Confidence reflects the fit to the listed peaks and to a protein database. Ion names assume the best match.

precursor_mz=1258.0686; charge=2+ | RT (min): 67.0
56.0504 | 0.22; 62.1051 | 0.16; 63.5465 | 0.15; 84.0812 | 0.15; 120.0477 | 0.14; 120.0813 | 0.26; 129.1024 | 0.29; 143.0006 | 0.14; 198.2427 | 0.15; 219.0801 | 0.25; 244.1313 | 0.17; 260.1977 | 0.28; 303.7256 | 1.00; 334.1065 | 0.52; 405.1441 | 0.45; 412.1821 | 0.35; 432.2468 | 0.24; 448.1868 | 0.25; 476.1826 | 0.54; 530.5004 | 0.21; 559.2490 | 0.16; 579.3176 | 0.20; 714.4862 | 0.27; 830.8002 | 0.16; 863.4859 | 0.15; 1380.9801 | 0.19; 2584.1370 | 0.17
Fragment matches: 84.0812: immonium K-NH3, 120.0813: immonium F, 244.1313: AAT internal, 260.1977: y2, 334.1065: b3, 405.1441: b4, 412.1821: b5-CH4SO, 432.2468: y4, 448.1868: a5, 476.1826: b5, 559.2490: b6-CH4SO, 579.3176: y5
Possible identities:
1. ADM[Oxidation]AAFQQDDEGAATLGDIFGDKL (prob. 90%)
Molecular formula: C107H163N27O41S
Monoisotopic mass: 2514.1220 Da
Matched intensity: 49%
Observed mass: 2514.123 Da
Stretches of unproven order: A1-M3, F6-I19, G21-D22, K23-L24

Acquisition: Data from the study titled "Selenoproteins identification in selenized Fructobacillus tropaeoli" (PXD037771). The sample derives from Fructobacillus tropaeoli. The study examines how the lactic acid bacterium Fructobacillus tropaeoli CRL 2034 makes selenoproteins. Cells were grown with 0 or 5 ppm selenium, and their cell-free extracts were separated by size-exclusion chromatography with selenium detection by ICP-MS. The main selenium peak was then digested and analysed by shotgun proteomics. Digestion of the proteins employed trypsin. MS2 spectra: HCD, acquired on Q Exactive HF.